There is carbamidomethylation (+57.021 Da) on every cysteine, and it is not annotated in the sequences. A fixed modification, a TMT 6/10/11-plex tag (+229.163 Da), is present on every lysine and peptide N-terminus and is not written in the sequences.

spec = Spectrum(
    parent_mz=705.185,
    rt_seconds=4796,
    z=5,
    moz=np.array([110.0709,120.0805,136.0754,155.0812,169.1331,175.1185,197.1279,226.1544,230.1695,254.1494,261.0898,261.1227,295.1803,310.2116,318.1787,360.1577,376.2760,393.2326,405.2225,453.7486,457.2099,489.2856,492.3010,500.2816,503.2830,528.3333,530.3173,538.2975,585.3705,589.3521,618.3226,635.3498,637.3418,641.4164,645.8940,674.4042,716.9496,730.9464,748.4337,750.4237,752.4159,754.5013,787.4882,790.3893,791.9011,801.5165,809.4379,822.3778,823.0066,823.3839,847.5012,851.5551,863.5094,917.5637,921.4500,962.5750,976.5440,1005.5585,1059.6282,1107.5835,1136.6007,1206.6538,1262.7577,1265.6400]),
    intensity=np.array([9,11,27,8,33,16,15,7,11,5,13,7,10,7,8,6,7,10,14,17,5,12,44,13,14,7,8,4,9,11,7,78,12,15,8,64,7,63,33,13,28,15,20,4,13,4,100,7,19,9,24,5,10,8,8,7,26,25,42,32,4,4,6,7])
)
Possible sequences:
#1 VQALIYPALQALDTNVPSQQEGSHFPVLTR [60%]
Measured neutral mass: 3520.889 Da
Peak annotations: {"H immonium": 110.07, "F immonium": 120.08, "Y immonium": 136.08, "y1": 175.12, "whole tag": 230.17, "b3": 528.33, "y5": 585.37, "b4": 641.42, "b5": 754.50, "y14^2": 791.90, "b6": 917.56}
Likely also present: YVPYGPVMEVLPYLSR, 3+, precursor 704.72. Ions: b2 492.30, y4 538.30, b3 589.35, y5 635.35, y6 748.43, b4 752.42, b5 809.44, y7 847.50, y8 976.54, b7 1005.56, y9 1107.58, b8 1136.60, y10 1206.65, b9 1265.64

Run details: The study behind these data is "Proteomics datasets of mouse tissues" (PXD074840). Sample organism: Mus musculus. Enzyme used for proteolysis: trypsin. The instrument in this experiment was Orbitrap Exploris 240; ions were fragmented by HCD.